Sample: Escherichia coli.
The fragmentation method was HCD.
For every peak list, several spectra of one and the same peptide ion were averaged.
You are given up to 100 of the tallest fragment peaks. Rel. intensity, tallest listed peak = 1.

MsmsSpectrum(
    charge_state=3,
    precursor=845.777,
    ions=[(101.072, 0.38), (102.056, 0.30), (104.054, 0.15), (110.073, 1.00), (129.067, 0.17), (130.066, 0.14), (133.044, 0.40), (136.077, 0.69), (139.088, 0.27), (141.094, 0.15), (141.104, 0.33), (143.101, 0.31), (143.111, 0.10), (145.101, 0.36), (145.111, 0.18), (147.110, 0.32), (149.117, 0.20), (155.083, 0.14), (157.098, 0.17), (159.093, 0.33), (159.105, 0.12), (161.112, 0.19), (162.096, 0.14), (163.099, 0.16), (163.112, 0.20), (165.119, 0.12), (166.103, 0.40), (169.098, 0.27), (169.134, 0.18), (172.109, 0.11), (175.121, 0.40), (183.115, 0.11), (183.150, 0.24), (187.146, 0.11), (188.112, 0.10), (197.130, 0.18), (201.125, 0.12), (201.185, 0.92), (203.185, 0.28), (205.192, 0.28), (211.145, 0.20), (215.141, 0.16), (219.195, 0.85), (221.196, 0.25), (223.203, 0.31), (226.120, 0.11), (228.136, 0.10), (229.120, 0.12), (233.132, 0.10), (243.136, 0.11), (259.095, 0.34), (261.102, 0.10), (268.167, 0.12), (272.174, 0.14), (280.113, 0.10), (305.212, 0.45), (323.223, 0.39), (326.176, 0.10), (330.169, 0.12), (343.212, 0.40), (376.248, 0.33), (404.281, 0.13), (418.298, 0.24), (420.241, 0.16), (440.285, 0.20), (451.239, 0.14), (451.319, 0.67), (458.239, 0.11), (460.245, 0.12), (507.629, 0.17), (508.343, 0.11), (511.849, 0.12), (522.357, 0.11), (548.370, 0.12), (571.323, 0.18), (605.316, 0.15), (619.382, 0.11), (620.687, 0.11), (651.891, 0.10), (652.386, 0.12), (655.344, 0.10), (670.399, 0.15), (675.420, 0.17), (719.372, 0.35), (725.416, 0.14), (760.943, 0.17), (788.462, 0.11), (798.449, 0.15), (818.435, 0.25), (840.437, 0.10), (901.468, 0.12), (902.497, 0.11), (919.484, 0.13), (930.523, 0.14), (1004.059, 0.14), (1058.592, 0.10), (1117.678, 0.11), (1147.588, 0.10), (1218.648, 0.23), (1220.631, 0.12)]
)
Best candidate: [iTRAQ8plex]-DNANVTIDAVC[Carbamidomethyl]FIQVIDAPR (0.99)
Modifications: an iTRAQ 8-plex tag on the N-terminus and carbamidomethylation on C11
Monoisotopic mass: 2534.3106 Da
Explained intensity: 21%
Order not fixed by the main ion series: N2-A3, I7-D8, V10-C11, F12-I13
Peak assignments: 175.12 y1 | 272.17 y2 | 343.21 y3 | 172.11 y3++ | 458.24 y4 | 571.32 y5 | 670.40 y6 | 798.45 y7 | 1058.59 y9 | 420.24 b1 | 605.32 b3 | 719.37 b4 | 818.44 b5 | 919.48 b6 | 1147.59 b8 | 1218.65 b9 | 652.39 y6-H2O | 901.47 b6-H2O | 101.07 immonium Q | 133.04 immonium C(cam) | 305.21 cleaved tag